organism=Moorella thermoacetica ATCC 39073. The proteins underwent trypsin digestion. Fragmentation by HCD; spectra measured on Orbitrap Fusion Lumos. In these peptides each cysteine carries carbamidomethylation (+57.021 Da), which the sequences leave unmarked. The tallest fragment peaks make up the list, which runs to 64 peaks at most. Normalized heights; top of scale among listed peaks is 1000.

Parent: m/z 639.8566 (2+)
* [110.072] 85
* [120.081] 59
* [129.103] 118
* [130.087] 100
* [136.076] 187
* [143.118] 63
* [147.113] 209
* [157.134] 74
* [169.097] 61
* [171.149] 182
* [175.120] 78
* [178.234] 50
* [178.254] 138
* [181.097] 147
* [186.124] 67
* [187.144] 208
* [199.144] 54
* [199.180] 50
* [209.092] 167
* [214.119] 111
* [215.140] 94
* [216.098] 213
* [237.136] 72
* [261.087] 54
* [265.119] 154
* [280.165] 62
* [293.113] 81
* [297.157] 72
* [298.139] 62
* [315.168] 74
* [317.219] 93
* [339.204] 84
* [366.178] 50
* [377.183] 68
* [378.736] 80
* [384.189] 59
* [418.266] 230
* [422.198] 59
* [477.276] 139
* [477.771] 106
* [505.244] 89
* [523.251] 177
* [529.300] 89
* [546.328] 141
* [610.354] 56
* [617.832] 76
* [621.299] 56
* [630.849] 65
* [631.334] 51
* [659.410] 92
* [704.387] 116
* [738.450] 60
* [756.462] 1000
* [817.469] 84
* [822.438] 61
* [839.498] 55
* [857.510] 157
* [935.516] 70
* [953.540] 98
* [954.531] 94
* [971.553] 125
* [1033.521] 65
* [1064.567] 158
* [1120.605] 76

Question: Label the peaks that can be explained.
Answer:
* 147.113 = y1 +K
* 317.219 = y3 +GL
* 418.266 = y4 +T
* 546.328 = y5 +Q
* 659.410 = y6 +L
* 756.462 = y7 +P
* 378.736 = y7++
* 857.510 = y8 +T
* 971.553 = y9 +N
* 209.092 = b2 +[Gln->pyro-Glu]-QP
* 422.198 = b4 +VN
* 523.251 = b5 +T
* 129.103 = y1-H2O
* 130.087 = y1-NH3
* 529.300 = y5-NH3
* 738.450 = y7-H2O
* 839.498 = y8-H2O
* 953.540 = y9-H2O
* 954.531 = y9-NH3
* 477.276 = y9-H2O++
* 477.771 = y9-NH3++
* 505.244 = b5-H2O
* 181.097 = a2
* 280.165 = a3
* 630.849 = prec-H2O++
* 186.124 = internal-VN-CO
* 214.119 = internal-VN
* 216.098 = internal-NT
* 297.157 = internal-VNT-H2O
* 315.168 = internal-VNT
* 339.204 = internal-PLQ
* 610.354 = internal-PLQTGL

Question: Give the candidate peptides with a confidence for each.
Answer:
* [Gln->pyro-Glu]-QPVNTPLQTGLK | 99%

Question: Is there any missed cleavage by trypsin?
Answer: Missed sites: 0.

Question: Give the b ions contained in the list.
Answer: b2, b4 and b5.

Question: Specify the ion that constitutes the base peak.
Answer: The ion y7 accounts for m/z 756.462: the last 7 residues (PLQTGLK), charge 1+.